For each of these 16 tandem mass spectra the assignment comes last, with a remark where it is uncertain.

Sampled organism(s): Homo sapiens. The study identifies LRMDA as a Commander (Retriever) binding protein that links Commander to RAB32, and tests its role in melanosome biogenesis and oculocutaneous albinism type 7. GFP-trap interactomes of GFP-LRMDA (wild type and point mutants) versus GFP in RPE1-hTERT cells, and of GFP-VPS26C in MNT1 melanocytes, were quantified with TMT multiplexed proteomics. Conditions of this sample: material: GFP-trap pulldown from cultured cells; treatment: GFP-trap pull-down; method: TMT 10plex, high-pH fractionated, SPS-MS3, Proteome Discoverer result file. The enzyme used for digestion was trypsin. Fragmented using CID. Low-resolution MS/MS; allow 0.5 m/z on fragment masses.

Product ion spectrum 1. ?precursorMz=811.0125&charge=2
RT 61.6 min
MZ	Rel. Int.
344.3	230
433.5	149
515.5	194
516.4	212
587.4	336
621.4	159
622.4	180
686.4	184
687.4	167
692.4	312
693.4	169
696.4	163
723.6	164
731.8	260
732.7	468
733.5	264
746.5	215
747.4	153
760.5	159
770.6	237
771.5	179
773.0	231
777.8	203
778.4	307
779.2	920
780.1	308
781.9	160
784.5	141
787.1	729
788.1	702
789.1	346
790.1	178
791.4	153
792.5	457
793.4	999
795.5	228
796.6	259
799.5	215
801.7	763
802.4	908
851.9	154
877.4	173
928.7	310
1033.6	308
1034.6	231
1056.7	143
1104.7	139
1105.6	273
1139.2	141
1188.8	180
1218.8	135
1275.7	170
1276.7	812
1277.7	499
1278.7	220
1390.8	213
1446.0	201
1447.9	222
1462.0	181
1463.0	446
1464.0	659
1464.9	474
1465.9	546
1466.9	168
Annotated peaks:
y2 +GK[TMT6plex]	433.5
y4 +GM	621.4
y5 +A	692.4
y8 +VLE	1033.6
b1 +[TMT6plex]-K[TMT6plex]	587.4
b2 +V	686.4
b3 +L	799.5
b4 +E	928.7
b6 +AG	1056.7
prec-H2O++	801.7
prec-NH3++	802.4
y5 isotope	693.4
y8 isotope	1034.6
Best match: [TMT6plex]-K[TMT6plex]VLEAGMGK[TMT6plex] picked at isotope +1 (confidence 90%)
PTMs: a TMT 6/10/11-plex tag on the N-terminus, a TMT 6/10/11-plex tag on K1 and a TMT 6/10/11-plex tag on K9
Calculated mass: 1619.0049 Da
Intensity explained: 21%
Source protein: Protein deacetylase HDAC6 (HDAC6, Q9UBN7)
Observed mass: 1620.010 Da (M+1 peak)
Order taken from the database: G8-K9

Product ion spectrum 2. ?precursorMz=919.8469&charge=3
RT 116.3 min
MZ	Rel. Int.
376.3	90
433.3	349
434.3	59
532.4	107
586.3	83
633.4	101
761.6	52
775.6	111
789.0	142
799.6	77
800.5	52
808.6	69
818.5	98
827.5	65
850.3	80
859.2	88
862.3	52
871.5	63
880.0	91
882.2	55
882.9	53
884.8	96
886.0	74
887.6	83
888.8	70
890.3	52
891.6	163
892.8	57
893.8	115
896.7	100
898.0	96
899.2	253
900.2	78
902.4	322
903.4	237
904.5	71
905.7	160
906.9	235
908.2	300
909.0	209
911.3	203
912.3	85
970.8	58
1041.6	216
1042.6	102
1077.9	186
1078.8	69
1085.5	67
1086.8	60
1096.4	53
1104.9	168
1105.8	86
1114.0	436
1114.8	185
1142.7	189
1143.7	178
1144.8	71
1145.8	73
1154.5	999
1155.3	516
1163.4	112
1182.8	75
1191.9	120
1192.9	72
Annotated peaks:
y1 +K[TMT6plex]	376.3
y2 +G	433.3
y3 +V	532.4
y4 +T	633.4
y5 +Q	761.6
y6 +G	818.5
y7 +S	905.7
y15++	808.6
y16++ +T	859.2
y21++	1086.8
b5	586.3
b8 +PTS	871.5
b10 +GI	1041.6
b11 +T	1142.7
b18++	891.6
b20++ +AS	970.8
b23++ +GQT	1114.0
b24++ +V	1163.4
y7-H2O	887.6
y15-H2O++	799.6
b16-H2O++	775.6
b23-H2O++	1104.9
y23++ or b25++	1191.9
y2 isotope	434.3
b10 isotope	1042.6
Best match: FLDPLPTSGITPGATVLTASGQTVGK[TMT6plex] (confidence 90%)
PTMs: a TMT 6/10/11-plex tag on K26
Calculated mass: 2756.5163 Da
Precursor error: +0.9 ppm
Intensity explained: 35%
Source protein: Iron-sulfur cluster assembly factor IBA57, mitochondrial (IBA57, Q5T440)
Observed mass: 2756.519 Da
Order taken from the database: F1-L5, P6-S8, G9-I10, P12-T18

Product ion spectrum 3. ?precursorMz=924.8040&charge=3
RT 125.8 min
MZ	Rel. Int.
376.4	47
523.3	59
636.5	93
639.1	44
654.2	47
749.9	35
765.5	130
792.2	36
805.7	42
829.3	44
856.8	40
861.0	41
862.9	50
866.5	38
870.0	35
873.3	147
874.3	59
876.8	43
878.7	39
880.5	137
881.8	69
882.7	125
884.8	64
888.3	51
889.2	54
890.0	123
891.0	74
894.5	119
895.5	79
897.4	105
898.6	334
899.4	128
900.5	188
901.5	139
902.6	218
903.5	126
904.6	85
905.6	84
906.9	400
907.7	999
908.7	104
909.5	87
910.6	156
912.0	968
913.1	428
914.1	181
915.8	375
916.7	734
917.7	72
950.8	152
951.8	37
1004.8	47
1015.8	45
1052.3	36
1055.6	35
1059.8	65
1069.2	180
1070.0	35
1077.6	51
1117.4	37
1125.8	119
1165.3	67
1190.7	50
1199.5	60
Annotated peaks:
y1 +K[TMT6plex]	376.4
y2 +F	523.3
y3 +L	636.5
y4 +E	765.5
y5 +H	902.6
y6 +L	1015.8
y13++	950.8
y17++	1165.3
b6	873.3
b8 +GF	1077.6
b9 +I	1190.7
b16++	1069.2
b17++ +L	1125.8
b6 isotope	874.3
y5 isotope	903.5
Best match: [TMT6plex]-VDLNSN[Deamidated]GFIC[Carbamidomethyl]DYELHELFK[TMT6plex] (confidence 90%) / [TMT6plex]-VDLN[Deamidated]SNGFIC[Carbamidomethyl]DYELHELFK[TMT6plex] (confidence 5%)
PTMs: a TMT 6/10/11-plex tag on the N-terminus, deamidation on N6, carbamidomethylation on C10 and a TMT 6/10/11-plex tag on K19
Calculated mass: 2771.3882 Da
Precursor error: +0.7 ppm
Intensity explained: 17%
Source protein: Plastin-3 (PLS3, P13797)
Observed mass: 2771.390 Da
Order taken from the database: V1-D2, L3-N6, G7-F8, C10-E13

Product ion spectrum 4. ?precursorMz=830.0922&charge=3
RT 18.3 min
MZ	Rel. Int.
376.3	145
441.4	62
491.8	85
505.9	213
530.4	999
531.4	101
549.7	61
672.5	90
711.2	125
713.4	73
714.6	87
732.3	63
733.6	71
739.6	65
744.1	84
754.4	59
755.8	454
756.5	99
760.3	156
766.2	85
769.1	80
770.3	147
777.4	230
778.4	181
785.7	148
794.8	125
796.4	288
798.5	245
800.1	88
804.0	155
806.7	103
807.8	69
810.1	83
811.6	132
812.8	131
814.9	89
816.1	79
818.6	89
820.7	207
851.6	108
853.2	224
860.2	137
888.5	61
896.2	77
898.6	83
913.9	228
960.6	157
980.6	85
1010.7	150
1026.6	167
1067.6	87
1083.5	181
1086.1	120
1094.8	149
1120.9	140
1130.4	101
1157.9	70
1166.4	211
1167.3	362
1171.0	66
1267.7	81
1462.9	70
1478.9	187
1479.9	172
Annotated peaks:
y8	770.3
y9 +Q	898.6
y11 +GA	1026.6
y12 +G	1083.5
y14 +PS	1267.7
y17 +GPG	1478.9
y19++ +PE	853.2
y25++	1094.8
b8++	441.4
b9 +E	1010.7
b9++	505.9
b10 +G	1067.6
b15	1462.9
b15++	732.3
b16++ +G	760.3
b18++ +AQ	860.2
b21++ +GGS	960.6
b25++	1157.9
y24+++ or y16++	711.2
y17 isotope	1479.9
Best match: [TMT6plex]-AGAGR[Methyl]GAPEGPGPSGGAQGGSIHSGR (confidence 75%)
Observed mass: 2487.255 Da

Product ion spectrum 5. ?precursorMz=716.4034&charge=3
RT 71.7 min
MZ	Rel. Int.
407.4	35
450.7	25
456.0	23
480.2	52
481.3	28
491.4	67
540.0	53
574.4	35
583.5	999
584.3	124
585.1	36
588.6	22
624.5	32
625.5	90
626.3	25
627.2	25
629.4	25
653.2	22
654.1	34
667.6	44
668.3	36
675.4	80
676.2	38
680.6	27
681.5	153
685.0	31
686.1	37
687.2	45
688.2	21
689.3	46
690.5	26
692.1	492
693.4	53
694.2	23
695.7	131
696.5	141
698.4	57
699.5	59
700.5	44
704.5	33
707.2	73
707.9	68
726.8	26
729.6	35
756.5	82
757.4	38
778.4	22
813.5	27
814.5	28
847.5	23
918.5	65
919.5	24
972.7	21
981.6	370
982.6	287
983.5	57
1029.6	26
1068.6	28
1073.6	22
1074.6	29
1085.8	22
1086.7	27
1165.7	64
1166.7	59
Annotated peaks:
y8	1068.6
y9 +P	1165.7
y9++	583.5
y12++ +GPA	695.7
b5	756.5
b6 +G	813.5
b8 +PA	981.6
b4-H2O	625.5
b12-H2O++	692.1
b4-H2O isotope	626.3
b5 isotope	757.4
b8 isotope	982.6
y9 isotope	1166.7
Best match: [TMT6plex]-TNPTIGPAPPPQGPTDK[TMT6plex] picked at isotope +1 (confidence 80%)
Observed mass: 2146.188 Da (M+1 peak)

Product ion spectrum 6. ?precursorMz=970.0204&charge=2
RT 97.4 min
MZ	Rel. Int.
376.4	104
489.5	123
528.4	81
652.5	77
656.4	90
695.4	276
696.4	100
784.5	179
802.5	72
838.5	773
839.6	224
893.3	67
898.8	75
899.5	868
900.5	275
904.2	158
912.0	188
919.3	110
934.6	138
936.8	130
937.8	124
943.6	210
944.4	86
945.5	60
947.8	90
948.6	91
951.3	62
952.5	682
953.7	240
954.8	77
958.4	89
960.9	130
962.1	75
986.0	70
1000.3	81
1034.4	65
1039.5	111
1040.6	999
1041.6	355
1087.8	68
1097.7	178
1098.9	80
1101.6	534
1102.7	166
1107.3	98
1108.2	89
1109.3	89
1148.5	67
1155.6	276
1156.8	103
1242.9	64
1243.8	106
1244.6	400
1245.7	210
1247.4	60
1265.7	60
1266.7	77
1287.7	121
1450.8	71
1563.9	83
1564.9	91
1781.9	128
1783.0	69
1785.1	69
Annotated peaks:
y1 +K[TMT6plex]	376.4
y2 +L	489.5
y3 +Y	652.5
y4 +W	838.5
y6 +SD	1040.6
y7 +N[Deamidated]	1155.6
b3 +[TMT6plex]-GLQ	528.4
b4 +Q	656.4
b5 +Q	784.5
b6 +N[Deamidated]	899.5
b8 +SD	1101.6
b9 +W	1287.7
b10 +Y	1450.8
b11 +L	1563.9
y8-H2O	1265.7
y8-NH3	1266.7
prec-H2O++	960.9
y4 isotope	839.6
b6 isotope	900.5
y6 isotope	1041.6
b8 isotope	1102.7
y7 isotope	1156.8
b11 isotope	1564.9
Best match: [TMT6plex]-GLQQQN[Deamidated]SDWYLK[TMT6plex] (confidence 99%)
PTMs: a TMT 6/10/11-plex tag on the N-terminus, deamidation on N6 and a TMT 6/10/11-plex tag on K12
Calculated mass: 1938.0253 Da
Precursor error: +0.5 ppm
Intensity explained: 53%
Source protein: Ras GTPase-activating-like protein IQGAP1 (IQGAP1, P46940)
Observed mass: 1938.026 Da
Order taken from the database: G1-Q3, S7-D8

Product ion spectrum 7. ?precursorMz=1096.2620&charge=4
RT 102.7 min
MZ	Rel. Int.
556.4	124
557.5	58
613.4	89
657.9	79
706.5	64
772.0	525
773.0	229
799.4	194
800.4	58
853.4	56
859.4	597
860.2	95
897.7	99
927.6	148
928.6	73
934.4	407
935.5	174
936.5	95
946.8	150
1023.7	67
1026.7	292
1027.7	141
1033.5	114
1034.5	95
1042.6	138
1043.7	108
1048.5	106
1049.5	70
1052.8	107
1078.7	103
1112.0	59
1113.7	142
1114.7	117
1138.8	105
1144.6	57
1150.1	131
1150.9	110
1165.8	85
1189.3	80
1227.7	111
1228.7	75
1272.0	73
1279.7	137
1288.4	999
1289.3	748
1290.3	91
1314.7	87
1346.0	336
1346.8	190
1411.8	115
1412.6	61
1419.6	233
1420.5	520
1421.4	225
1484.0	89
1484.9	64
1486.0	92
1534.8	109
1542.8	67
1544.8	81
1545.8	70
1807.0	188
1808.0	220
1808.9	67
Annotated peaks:
y9	934.4
y10 +N	1048.5
y12 +EH	1314.7
y13 +P	1411.8
y13++	706.5
y14 +M	1542.8
y14++	772.0
y19++	1026.7
y21++ +SH	1138.8
y22++ +T	1189.3
y24++ +PT	1288.4
y24+++	859.4
y25++ +D	1346.0
y25+++	897.7
y26+++ +F	946.8
y27++ +E	1484.0
b3 +[TMT6plex]-NVL	556.4
b4 +G	613.4
b5 +W	799.4
b6 +Q	927.6
b7 +D	1042.6
b8 +A	1113.7
b9 +N	1227.7
b12 +STE	1544.8
b14 +FD	1807.0
b19++	1165.8
b24++	1420.5
b25++ +M	1486.0
b28+++ +PEH	1112.0
b29+++ +N	1150.1
b3 isotope	557.5
b5 isotope	800.4
y9 isotope	935.5
b7 isotope	1043.7
y10 isotope	1049.5
b8 isotope	1114.7
b9 isotope	1228.7
y13 isotope	1412.6
b12 isotope	1545.8
b14 isotope	1808.0
Best match: [TMT6plex]-NVLGWQDANSTEFDPTTSHPVVVDMPEHNPGQMGGTMR picked at isotope +1 (confidence 70%) / [TMT6plex]-NVLGWQDANSTEFDPTTSHPVVVDMPEHN[Deamidated]PGQMGGTMR (confidence 5%)
Observed mass: 4381.019 Da (M+1 peak)

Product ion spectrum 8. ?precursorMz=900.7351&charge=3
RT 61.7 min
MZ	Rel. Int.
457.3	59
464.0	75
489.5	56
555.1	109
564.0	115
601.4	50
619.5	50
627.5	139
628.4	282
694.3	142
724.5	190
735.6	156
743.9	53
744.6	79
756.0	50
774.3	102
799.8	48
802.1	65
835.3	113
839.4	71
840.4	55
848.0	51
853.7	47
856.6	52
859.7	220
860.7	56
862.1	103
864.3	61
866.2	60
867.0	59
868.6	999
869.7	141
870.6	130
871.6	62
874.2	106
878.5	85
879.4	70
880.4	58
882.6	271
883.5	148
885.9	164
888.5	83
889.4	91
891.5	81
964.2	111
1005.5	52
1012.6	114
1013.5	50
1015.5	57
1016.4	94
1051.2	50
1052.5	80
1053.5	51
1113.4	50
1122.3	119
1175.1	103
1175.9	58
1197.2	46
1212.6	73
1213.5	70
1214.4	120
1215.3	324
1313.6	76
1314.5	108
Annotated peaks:
y4	457.3
y7 +SDD	774.3
y8 +D	889.4
y9 +Y	1052.5
y10 +C[Carbamidomethyl]	1212.6
y11 +T	1313.6
b4	601.4
b6 +TH	839.4
b9++ +SSL	564.0
b10++ +E	628.4
b12++ +MT	744.6
b18++	1122.3
b20++ +AN	1214.4
y15-H2O++	878.5
b12-H2O++	735.6
y9 isotope	1053.5
y10 isotope	1213.5
Best match: [TMT6plex]-GSQVTHSSLEMTC[Carbamidomethyl]YDSDDANPR picked at isotope +1 (confidence 99%)
PTMs: a TMT 6/10/11-plex tag on the N-terminus and carbamidomethylation on C13
Calculated mass: 2698.1802 Da
Intensity explained: 24%
Source protein: Neuron navigator 1 (NAV1, Q8NEY1)
Observed mass: 2699.183 Da (M+1 peak)
Order taken from the database: G1-V4, T5-H6, S7-L9, S16-D18, A19-N20, P21-R22

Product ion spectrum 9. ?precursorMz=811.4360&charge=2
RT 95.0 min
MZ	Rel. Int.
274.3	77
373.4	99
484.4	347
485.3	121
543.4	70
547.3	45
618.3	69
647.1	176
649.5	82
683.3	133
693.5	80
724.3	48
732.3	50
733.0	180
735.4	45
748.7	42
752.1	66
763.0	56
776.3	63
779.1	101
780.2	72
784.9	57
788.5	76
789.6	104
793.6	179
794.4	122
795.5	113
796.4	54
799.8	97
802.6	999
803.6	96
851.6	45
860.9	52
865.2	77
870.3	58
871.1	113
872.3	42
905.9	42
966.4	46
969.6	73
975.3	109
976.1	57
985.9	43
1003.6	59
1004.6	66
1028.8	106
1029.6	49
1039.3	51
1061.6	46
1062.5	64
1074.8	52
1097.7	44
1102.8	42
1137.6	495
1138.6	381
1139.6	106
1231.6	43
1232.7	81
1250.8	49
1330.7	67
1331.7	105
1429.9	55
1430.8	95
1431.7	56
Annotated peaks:
y2 +VR	274.3
y4 +IP	484.4
y9	1003.6
b3 +[TMT6plex]-QME	618.3
b5 +GI	788.5
b8 +YAD	1137.6
b9 +I	1250.8
b7-H2O	1004.6
b9-H2O	1232.7
b10-NH3	1330.7
y4 isotope	485.3
b8 isotope	1138.6
Best match: [TMT6plex]-QMEGIYADIPVR picked at isotope +1 (confidence 30%)
Observed mass: 1620.857 Da (M+1 peak)

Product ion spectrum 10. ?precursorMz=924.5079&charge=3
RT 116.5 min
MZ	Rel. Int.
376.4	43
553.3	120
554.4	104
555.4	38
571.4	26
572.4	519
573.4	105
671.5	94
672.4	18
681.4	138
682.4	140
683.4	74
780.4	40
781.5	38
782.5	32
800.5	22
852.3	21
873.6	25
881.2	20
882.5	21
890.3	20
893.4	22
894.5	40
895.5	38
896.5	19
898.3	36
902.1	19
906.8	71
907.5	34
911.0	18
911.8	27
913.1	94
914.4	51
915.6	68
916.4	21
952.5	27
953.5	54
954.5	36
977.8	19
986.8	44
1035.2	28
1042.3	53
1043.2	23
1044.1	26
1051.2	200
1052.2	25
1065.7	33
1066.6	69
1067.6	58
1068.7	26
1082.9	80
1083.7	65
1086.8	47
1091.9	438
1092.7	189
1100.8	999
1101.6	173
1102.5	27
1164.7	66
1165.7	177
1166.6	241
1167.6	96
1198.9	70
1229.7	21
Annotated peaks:
y1 +K[TMT6plex]	376.4
y3 +PV	572.4
y4 +V	671.5
y5 +E	800.5
b17++	1051.2
b18++ +V	1100.8
b20++ +PV	1198.9
b18-H2O++	1091.9
y3 isotope	573.4
y4 isotope	672.4
Best match: DK[TMT6plex]LDGNELDLSLSDLNEVPVK[TMT6plex] (confidence 90%)
PTMs: a TMT 6/10/11-plex tag on K2 and a TMT 6/10/11-plex tag on K21
Calculated mass: 2770.5006 Da
Precursor error: +0.5 ppm
Intensity explained: 45%
Source protein: Leucine-rich repeat-containing protein 59 (LRRC59, Q96AG4)
Observed mass: 2770.502 Da
Order taken from the database: D1-N16, P19-V20

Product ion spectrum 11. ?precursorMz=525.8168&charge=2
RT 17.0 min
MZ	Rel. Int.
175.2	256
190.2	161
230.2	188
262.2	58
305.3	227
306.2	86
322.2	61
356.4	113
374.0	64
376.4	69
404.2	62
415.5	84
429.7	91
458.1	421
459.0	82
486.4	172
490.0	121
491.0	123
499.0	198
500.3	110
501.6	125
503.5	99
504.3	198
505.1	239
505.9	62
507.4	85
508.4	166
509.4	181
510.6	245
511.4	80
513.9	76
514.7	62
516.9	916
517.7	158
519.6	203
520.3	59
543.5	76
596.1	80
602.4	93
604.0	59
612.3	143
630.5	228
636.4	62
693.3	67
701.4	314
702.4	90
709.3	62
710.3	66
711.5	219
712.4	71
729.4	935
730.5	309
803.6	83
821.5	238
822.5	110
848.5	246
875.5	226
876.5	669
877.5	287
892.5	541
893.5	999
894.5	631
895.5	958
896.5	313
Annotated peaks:
y1 +R	175.2
y2 +F	322.2
y4 +SV	508.4
y6 +AG	636.4
y7 +G	693.3
b2 +K[TMT6plex]G	415.5
b3 +A	486.4
b4 +G	543.5
b5 +S	630.5
b6 +V	729.4
b7 +F	876.5
y2-NH3	305.3
y3-NH3	404.2
b5-H2O	612.3
b6-H2O	711.5
prec-H2O++	516.9
b6 isotope	730.5
b7 isotope	877.5
Best match: K[TMT6plex]GAGSVFR (confidence 85%)
PTMs: a TMT 6/10/11-plex tag on K1
Calculated mass: 1049.6185 Da
Precursor error: +0.6 ppm
Intensity explained: 36%
Source protein: Large ribosomal subunit protein uL2 (RPL8, P62917)
Observed mass: 1049.619 Da
Order taken from the database: none

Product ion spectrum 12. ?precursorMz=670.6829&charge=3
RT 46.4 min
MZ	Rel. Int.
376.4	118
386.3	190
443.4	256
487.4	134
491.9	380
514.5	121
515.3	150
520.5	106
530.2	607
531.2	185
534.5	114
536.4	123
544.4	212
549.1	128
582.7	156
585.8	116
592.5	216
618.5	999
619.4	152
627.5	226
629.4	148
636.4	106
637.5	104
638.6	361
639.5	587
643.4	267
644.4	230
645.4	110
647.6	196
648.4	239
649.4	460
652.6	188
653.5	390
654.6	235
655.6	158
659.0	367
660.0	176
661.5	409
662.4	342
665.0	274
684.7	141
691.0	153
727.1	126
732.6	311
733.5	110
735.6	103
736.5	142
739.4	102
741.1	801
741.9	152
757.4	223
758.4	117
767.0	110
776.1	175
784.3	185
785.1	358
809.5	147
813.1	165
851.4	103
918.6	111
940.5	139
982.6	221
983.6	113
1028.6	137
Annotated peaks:
y4	386.3
y6 +SG	530.2
y7 +L	643.4
y8 +N	757.4
y10 +PQ	982.6
y10++	491.9
y11++ +G	520.5
y13++ +SG	592.5
b2 +WK[TMT6plex]	544.4
b8	1028.6
b10++ +PQ	627.5
b11++ +N	684.7
b12++ +L	741.1
b14++ +SG	813.1
b17++ +PGG	918.6
y8-H2O	739.4
b5-H2O	809.5
b10-H2O++	618.5
y5 or y9++	443.4
prec-H2O+++	665.0
y6 isotope	531.2
y8 isotope	758.4
y10 isotope	983.6
Best match: WK[TMT6plex]EPGSGGPQNLSGPGGR (confidence 99%)
PTMs: a TMT 6/10/11-plex tag on K2
Calculated mass: 2009.0282 Da
Precursor error: -0.6 ppm
Intensity explained: 43%
Source protein: Nonsense-mediated mRNA decay factor SMG9 (SMG9, Q9H0W8)
Observed mass: 2009.027 Da
Order taken from the database: W1-K2, E3-G5, S6-G7, P9-Q10, S13-G14, P15-G17

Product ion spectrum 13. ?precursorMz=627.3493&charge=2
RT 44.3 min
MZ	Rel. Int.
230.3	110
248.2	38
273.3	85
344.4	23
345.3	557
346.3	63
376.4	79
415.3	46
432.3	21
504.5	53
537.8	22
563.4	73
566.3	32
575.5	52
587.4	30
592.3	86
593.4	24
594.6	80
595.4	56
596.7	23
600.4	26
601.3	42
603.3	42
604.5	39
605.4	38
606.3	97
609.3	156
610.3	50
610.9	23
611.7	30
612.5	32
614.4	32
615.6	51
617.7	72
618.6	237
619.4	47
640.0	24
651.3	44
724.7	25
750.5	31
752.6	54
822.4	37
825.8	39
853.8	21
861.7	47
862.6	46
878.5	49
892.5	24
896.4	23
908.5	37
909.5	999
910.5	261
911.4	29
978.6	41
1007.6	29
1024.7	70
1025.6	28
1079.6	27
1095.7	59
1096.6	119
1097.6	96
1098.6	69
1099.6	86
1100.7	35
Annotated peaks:
y1 +K[TMT6plex]	376.4
y2 +Q	504.5
y3 +F	651.3
y5 +GN	822.4
y6 +S	909.5
b1 +[TMT6plex]-N[Deamidated]	345.3
b2 +S	432.3
b4 +GN	603.3
b5 +F	750.5
b6 +Q	878.5
b2-NH3	415.3
prec-H2O++	618.6
y6 isotope	910.5
Best match: [TMT6plex]-N[Deamidated]SGNFQK[TMT6plex] (confidence 90%)
PTMs: a TMT 6/10/11-plex tag on the N-terminus, deamidation on N1 and a TMT 6/10/11-plex tag on K7
Calculated mass: 1252.6817 Da
Precursor error: +1.8 ppm
Intensity explained: 49%
Source protein: ATP-dependent DNA helicase Q1 (RECQL, P46063)
Observed mass: 1252.684 Da
Order taken from the database: G3-N4

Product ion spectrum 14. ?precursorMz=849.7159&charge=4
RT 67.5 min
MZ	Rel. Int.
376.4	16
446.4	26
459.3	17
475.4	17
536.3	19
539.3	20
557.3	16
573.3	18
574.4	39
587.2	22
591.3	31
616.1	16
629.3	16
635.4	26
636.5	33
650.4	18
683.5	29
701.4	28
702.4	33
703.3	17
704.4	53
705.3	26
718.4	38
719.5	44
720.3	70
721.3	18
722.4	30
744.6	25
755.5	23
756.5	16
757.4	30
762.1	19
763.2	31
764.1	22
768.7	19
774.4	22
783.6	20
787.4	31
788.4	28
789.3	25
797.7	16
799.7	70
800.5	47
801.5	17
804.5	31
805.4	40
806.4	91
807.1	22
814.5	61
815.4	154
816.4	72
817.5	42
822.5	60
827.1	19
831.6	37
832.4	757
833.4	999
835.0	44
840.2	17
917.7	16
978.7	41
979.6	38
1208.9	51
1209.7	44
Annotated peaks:
y3 +VVK[TMT6plex]	574.4
y5 +GL	744.6
y7 +PH	978.7
b20+++	806.4
b21-H2O+++	832.4
Best match: [TMT6plex]-GNEEK[TMT6plex]PASPSAAVPPGTDHDPHGLVVK[TMT6plex] picked at isotope +2 (confidence 85%)
PTMs: a TMT 6/10/11-plex tag on the N-terminus, a TMT 6/10/11-plex tag on K5 and a TMT 6/10/11-plex tag on K27
Calculated mass: 3392.8297 Da
Intensity explained: 25%
Source protein: Rho GTPase-activating protein 29 (ARHGAP29, Q52LW3)
Observed mass: 3394.834 Da (M+2 peak)
Order taken from the database: G1-D20, P21-H22, G23-L24, V25-K27

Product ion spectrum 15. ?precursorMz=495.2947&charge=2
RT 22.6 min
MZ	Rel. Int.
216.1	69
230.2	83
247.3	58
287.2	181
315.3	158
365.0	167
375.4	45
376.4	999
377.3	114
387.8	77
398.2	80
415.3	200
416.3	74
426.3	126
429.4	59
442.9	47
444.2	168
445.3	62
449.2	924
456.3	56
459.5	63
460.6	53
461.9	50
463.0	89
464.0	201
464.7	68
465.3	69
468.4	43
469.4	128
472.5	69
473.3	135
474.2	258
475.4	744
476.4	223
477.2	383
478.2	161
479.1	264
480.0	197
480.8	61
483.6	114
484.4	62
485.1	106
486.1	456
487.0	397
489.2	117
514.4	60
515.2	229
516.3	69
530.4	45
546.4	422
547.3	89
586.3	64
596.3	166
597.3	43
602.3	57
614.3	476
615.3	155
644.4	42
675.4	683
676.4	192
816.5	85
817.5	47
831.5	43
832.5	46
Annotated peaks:
y1 +K[TMT6plex]	376.4
y2 +V	475.4
y3 +A	546.4
y4 +E	675.4
y5++ +V	387.8
y6 +G	831.5
b3 +TGG	216.1
b4 +V	315.3
b5 +E	444.2
b6 +A	515.2
b7 +V	614.3
b5-H2O	426.3
b7-H2O	596.3
a7	586.3
prec-H2O++	486.1
y1 isotope	377.3
b5 isotope	445.3
y2 isotope	476.4
b6 isotope	516.3
y3 isotope	547.3
b7-H2O isotope	597.3
b7 isotope	615.3
y4 isotope	676.4
Best match: TGGVEAVK[TMT6plex] (confidence 99%)
PTMs: a TMT 6/10/11-plex tag on K8
Calculated mass: 988.5756 Da
Precursor error: -0.8 ppm
Intensity explained: 52%
Source protein: Actin nucleation-promoting factor WASL (WASL, O00401)
Observed mass: 988.575 Da
Order taken from the database: T1-G2

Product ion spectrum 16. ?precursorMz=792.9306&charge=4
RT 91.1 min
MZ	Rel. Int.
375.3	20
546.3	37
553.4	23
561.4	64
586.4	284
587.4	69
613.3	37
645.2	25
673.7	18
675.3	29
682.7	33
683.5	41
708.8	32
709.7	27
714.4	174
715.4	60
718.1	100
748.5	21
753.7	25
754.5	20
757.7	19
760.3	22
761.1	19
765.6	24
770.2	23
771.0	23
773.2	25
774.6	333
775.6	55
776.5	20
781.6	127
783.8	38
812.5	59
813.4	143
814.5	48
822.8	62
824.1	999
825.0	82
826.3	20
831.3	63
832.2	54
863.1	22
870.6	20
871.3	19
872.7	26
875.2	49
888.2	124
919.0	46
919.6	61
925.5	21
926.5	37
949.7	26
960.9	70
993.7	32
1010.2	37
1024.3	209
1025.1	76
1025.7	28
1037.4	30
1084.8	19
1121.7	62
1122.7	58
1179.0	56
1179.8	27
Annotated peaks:
y5	546.3
y6 +E	675.3
y7 +H	812.5
y8 +L	925.5
y10 +PV	1121.7
b3 +[TMT6plex]-EGH	553.4
y15-H2O++	824.1
b16++ or y9	1024.3
Best match: [TMT6plex]-EGHPVYPQLRPGYIPIPVLHEGAENR picked at isotope +1 (confidence 70%)
Observed mass: 3167.693 Da (M+1 peak)